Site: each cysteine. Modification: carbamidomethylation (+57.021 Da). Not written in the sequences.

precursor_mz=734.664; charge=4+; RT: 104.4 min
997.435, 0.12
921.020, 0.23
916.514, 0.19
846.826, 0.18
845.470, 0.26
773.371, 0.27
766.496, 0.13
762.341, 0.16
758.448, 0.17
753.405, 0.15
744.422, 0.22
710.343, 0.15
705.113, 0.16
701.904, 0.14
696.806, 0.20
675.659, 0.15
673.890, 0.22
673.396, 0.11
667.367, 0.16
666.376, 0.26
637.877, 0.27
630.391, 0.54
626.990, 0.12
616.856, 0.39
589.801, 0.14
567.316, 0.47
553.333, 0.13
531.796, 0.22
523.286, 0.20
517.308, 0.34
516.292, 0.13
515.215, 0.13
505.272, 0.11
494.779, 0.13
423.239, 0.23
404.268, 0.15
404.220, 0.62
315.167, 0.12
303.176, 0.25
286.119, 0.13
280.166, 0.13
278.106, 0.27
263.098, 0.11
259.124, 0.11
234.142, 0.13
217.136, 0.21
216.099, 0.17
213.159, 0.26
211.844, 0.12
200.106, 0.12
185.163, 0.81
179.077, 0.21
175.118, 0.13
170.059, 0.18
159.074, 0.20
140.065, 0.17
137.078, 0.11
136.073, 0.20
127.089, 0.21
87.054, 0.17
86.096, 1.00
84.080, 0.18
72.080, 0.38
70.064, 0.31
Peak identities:
175.118  y1 +R
303.176  y2 +Q
404.220  y3 +T
517.308  y4 +I
630.391  y5 +L
758.448  y6 +Q
845.470  y7 +S
423.239  y7^2
916.514  y8 +A
213.159  b2 +VL
637.877  b11^2
673.396  b12^2 +A
185.163  a2
159.074  int(AS)
70.064  P immonium
72.080  V immonium
86.096  L/I immonium
87.054  N immonium
136.073  Y immonium
Candidate: VLPSIIHETLK(carb)AVVAQYNASQLITQR, long shot, 35%; something else, likely, 65%
Measured neutral mass: 2934.627 Da

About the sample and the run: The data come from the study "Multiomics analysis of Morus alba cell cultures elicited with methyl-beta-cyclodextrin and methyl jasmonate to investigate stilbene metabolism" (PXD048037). The origin of the sample is Morus alba. Lyophilized cells washed, phenol protein extraction, methanol/ammonium acetate precipitation, trypsin digestion, C18 cleanup; Agilent 1290 UHPLC with AdvanceBio Peptide mapping column, 3-40% ACN gradient, 6550 iFunnel Q-TOF, Auto MS/MS top 20, label-free. Conditions of this sample: material: suspension culture cells; extract: total protein, phenol extraction, tryptic digest. Digestion of the proteins employed trypsin. For these measurements the instrument was 6550 iFunnel Q-TOF LC/MS and fragmentation was done by CID.